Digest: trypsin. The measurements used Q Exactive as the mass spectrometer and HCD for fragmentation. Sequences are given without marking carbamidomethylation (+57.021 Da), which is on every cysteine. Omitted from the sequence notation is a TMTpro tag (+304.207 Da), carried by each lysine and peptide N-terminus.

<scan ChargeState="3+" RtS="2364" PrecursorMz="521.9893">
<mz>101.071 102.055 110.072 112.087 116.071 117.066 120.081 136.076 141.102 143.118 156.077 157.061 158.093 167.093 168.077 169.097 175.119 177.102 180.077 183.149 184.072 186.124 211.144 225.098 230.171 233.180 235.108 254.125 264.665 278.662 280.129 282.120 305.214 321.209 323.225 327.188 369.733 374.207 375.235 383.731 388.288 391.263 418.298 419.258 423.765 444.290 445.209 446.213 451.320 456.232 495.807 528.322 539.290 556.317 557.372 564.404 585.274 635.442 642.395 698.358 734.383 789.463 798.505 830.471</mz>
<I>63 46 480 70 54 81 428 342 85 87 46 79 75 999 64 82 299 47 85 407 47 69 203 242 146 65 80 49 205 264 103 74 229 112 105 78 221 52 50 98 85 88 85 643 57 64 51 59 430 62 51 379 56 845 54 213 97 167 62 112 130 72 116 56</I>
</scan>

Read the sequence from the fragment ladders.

The precursor ion at m/z 521.9893 carries charge 3+, so its neutral mass is 1562.946 Da.

y series, C-terminal end first, starting from the mass of water plus a proton (19.018):
y1 451.320: +432.302 = K(+304.21)
y2 564.404: +113.084 = L/I
y3 635.442: +71.038 = A
y4 798.505: +163.063 = Y
Delta mass, final y ion to intact peptide (MH+): 765.45 = residues not identified by this step

With a proton (1.007) as the starting point, the b ladder from the N-terminus reads:
b1 419.258: +418.251 = N with the terminal +304.21
b2 556.317: +137.059 = H

The complement of y 798.505 lies 210.14 from b 556.317: a gap, perhaps L/I + P

From these steps alone: NH<210.14>YALK. Any L could be I.

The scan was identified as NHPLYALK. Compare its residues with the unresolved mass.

PL weighs 210.137, for the gap of 210.14.
The peptide's calculated mass is 1562.943 Da.

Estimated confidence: 0.99
Peaks accounted for:
b2: 556.317
b1: 419.258
imm. H: 110.072
y1: 451.320
PL-CO internal: 183.149
a2: 528.322
imm. Y: 136.076
b2^2+: 278.662
whole tag: 305.214
y2: 564.404
PL internal: 211.144
y3: 635.442
y4: 798.505
b4^2+: 383.731
a1: 391.263
YA internal: 235.108
b3^2+: 327.188
b2-NH3: 539.290
PLY internal: 374.207